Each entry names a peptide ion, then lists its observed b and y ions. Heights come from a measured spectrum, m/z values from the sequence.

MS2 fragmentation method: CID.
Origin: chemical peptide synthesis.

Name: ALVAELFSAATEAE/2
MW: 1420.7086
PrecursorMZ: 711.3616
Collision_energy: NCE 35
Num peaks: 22
219.10 7 y2
284.20 5 b3
348.14 6 y3
355.23 7 b4
449.19 32 y4
484.28 32 b5
520.22 26 y5
591.26 17 y6
597.36 61 b6
678.29 100 y7
744.43 71 b7
825.36 48 y8
831.46 23 b8
902.50 24 b9
938.45 43 y9
973.54 54 b10
1067.49 7 y10
1074.58 13 b11
1138.53 15 y11
1203.63 13 b12
1237.59 1 y12
1274.66 20 b13

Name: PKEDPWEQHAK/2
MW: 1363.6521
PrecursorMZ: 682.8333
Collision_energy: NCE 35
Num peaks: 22
218.15 2 y2
226.15 8 b2
306.66 1 y5++
355.20 12 b3
441.70 1 b7++
448.22 3 y7++
470.22 58 b4
483.27 6 y4
567.28 4 b5
570.26 4 y9++
574.26 8 b9++
609.78 30 b10++
612.31 6 y5
634.31 21 y10++
753.36 4 b6
798.39 3 y6
882.40 12 b7
895.44 100 y7
1010.46 21 b8
1139.51 21 y9
1147.52 5 b9
1218.55 5 b10

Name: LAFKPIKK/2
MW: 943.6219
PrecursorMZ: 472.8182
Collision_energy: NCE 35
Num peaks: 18
147.11 21 y1
185.13 26 b2
230.65 7 b4++
275.21 11 y2
307.22 2 y5++
332.20 16 b3
380.76 100 y6++
388.29 3 y3
399.77 6 b7++
416.28 77 y7++
460.29 14 b4
485.34 75 y4
557.34 4 b5
613.44 29 y5
670.43 32 b6
760.51 75 y6
798.52 93 b7
831.55 10 y7

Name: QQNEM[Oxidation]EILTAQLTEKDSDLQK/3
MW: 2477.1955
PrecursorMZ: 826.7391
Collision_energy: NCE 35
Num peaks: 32
388.26 15 y3
417.22 10 y7++
481.74 8 y8++
503.28 4 y4
532.27 8 y9++
588.81 8 y10++
590.31 21 y5
652.84 15 y11++
688.36 21 y12++
705.34 12 y6
738.88 52 y13++
776.29 4 b6
795.42 100 y14++
833.44 6 y7
851.96 25 y15++
889.37 2 b7
916.49 44 y16++
944.95 4 b16++
962.48 4 y8
988.47 4 b17++
990.00 85 y17++
1002.46 4 b8
1045.98 19 b18++
1054.53 21 y18++
1063.53 12 y9
1102.52 6 b19++
1103.50 6 b9
1111.55 67 y19++
1166.55 10 b20++
1175.58 6 y20++
1176.61 6 y10
1304.67 2 y11

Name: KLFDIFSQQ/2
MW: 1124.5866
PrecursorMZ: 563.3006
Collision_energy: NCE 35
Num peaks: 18
242.19 3 b2
275.14 7 y2
309.19 1 b5++
362.17 28 y3
382.72 3 b6++
389.25 12 b3
426.24 5 b7++
490.27 28 b8++
504.28 76 b4
509.24 86 y4
617.37 100 b5
622.32 9 y5
737.35 12 y6
764.43 62 b6
851.47 17 b7
884.41 5 y7
979.52 41 b8
997.50 2 y8

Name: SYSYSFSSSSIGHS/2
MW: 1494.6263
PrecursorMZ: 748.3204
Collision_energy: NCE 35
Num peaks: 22
251.10 6 b2
300.13 1 y3
338.13 4 b3
413.21 16 y4
500.25 22 y5
501.20 11 b4
579.76 12 y11++
587.28 52 y6
588.23 27 b5
623.27 22 y12++
674.31 87 y7
695.80 43 b13++
704.80 30 y13++
735.30 4 b6
822.33 28 b7
908.41 100 y9
909.36 50 b8
995.44 5 y10
996.39 12 b9
1083.43 8 b10
1158.51 30 y11
1245.54 2 y12

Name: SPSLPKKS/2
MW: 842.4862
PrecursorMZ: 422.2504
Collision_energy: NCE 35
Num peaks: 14
185.09 32 b2
234.14 13 y2
272.12 7 b3
286.69 2 y5++
330.21 51 y6++
362.24 4 y3
369.73 74 b7++
378.73 100 y7++
385.21 15 b4
459.29 80 y4
572.38 22 y5
610.36 9 b6
659.41 48 y6
738.45 11 b7